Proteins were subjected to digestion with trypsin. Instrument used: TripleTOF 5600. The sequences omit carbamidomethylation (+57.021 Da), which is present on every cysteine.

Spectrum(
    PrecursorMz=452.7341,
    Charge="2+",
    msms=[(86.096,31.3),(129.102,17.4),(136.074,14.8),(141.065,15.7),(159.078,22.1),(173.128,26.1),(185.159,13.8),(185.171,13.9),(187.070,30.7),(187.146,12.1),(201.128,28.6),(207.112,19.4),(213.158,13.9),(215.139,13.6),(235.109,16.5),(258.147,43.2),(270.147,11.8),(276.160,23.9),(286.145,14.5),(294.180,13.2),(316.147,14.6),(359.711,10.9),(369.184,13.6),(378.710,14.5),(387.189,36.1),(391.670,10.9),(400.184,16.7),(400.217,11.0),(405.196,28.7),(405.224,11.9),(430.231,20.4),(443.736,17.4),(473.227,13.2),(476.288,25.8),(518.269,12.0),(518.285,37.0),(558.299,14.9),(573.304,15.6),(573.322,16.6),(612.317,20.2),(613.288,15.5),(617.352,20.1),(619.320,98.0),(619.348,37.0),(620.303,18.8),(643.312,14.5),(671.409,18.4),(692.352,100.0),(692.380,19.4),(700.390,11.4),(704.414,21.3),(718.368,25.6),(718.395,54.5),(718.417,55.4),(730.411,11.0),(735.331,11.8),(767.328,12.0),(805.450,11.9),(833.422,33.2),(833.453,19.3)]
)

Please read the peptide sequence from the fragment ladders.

Precursor at m/z 452.7341 and 2+, hence neutral mass 903.454 Da.

The y-ion series, read from the C-terminus, with a start of 19.018 (water plus a proton):
y2 276.160: +257.142 = possibly E + K, or R + T
y3 405.196: +129.036 = E
y4 518.285: +113.089 = L/I
y5 619.320: +101.035 = T
y6 718.395: +99.075 = V
y7 833.422: +115.027 = D
Remaining mass between the last y ion and MH+: 71.04 = A

b fragments, read from the N-terminus, starting with one proton (1.007):
b 187.070: +186.063 = possibly W, or A + D, or E + G
b 286.145: +99.075 = V
b 387.189: +101.044 = T

Reading, N- to C-terminus: ADVTLE<gap 257.142> (unresolved stretches are given as masses). I and L are not distinguished.

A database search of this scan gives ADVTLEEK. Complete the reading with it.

- EK: calculated 257.138, observed 257.142
The whole peptide comes to 903.455 Da, against 903.454 measured.

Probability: 0.99
Peak assignments:
ion	m/z
y2	276.160
y3	405.196
y4	518.285
y5	619.320
y6	718.395
y7	833.422
b2	187.070
b3	286.145
b4	387.189
y1-H2O	129.102
y6-H2O	700.390
b4-H2O	369.184
a2	159.078
a3	258.147
p-H2O++	443.736
int DVT	316.147
immonium L/I	86.096